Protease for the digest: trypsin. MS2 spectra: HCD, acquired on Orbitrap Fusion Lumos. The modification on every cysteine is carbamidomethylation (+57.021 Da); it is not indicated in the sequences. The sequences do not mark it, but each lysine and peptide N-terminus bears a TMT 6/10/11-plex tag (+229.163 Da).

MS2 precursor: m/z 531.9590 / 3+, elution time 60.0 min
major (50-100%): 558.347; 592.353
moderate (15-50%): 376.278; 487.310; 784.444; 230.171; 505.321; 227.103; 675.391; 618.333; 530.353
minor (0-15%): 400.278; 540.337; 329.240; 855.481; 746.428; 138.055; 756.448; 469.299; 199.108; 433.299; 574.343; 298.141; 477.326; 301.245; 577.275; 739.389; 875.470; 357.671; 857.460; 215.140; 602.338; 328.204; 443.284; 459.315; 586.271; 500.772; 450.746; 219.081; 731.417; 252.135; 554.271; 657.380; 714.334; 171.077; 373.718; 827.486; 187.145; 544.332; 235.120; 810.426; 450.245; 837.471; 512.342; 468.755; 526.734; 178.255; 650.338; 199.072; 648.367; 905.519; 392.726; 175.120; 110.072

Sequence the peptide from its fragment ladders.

The precursor ion at m/z 531.9590 carries charge 3+, so its neutral mass is 1592.855 Da.

y ions: C-terminus first, starting mass water plus a proton (19.018):
y1 376.278: +357.260 = K(+229.16)
y2 505.321: +129.043 = E
y3 592.353: +87.032 = S
y4 739.389: +147.036 = M(+15.99)
y5 810.426: +71.037 = A
Whole peptide (MH+) minus the last y ion: 783.44 = an unassigned stretch

From a start of one proton (1.007), the b ions read from the N-terminal end:
b1 329.240: +328.233 = V with the terminal +229.16
b2 400.278: +71.038 = A
b3 487.310: +87.032 = S
b4 558.347: +71.037 = A
b6 784.444: +226.097 = maybe E + P; order not shown
b7 855.481: +71.037 = A

That gives VASA<226.097>AM[+15.9949]SEK; these steps do not settle the rest.

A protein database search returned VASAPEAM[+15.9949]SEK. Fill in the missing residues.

The gap of 226.097 is PE, calculated 226.095.
Peptide mass: 1592.849 Da (calculated).

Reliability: 99%
Fragment annotation: y1 = 376.28, y2 = 505.32, y3 = 592.35, y4 = 739.39, y5 = 810.43, b1 = 329.24, b2 = 400.28, b3 = 487.31, b4 = 558.35, b6 = 784.44, b7 = 855.48, y3-H2O = 574.34, y4-CH4SO = 675.39, y5-CH4SO = 746.43, y6-CH4SO = 875.47, b3-H2O = 469.30, b4-H2O = 540.34, b7-H2O = 837.47, a1 = 301.25, a3 = 459.32, a4 = 530.35, a6 = 756.45, a7 = 827.49, int. PE-CO = 199.11, int. AM[+15.9949] = 219.08, int. PE = 227.10, int. APE = 298.14, tag ion = 230.17